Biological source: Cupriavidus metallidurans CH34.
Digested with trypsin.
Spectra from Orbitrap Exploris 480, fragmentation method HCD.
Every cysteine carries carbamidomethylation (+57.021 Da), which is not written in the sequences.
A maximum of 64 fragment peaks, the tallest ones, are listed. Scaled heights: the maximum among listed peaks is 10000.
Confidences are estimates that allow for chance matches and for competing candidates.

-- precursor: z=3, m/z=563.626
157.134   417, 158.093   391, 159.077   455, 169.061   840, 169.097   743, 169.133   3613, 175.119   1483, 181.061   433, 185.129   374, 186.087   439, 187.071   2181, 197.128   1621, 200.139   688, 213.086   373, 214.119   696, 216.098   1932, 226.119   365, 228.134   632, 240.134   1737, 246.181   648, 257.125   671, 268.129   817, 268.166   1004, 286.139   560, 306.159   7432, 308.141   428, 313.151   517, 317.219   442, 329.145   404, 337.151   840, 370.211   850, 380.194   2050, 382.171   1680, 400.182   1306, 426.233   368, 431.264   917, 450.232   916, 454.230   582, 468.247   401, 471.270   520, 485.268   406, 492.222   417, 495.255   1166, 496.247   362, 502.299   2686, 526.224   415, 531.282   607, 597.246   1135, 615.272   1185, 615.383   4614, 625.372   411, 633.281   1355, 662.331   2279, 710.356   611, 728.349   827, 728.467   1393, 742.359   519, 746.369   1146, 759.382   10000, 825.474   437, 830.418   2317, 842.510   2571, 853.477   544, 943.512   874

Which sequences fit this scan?
1) SQSSATALLAPVAADMR (0.99)

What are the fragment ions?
{"175.119": "y1", "306.159": "y2", "492.222": "y4", "662.331": "y6", "759.382": "y7", "380.194": "y7²⁺", "830.418": "y8", "943.512": "y9", "216.098": "b2", "633.281": "b7", "746.369": "b8", "158.093": "y1-NH3", "742.359": "y7-NH3", "615.272": "b7-H2O", "728.349": "b8-H2O", "157.134": "int. AL-CO", "159.077": "int. SA", "169.097": "int. AP", "169.133": "int. PV-CO", "185.129": "int. AL", "187.071": "int. AD", "197.128": "int. PV", "268.166": "int. APV", "454.230": "int. PVAAD"}

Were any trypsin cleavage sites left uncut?
No.

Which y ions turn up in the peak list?
y1, y2, y4, y6, y7, y8 and y9.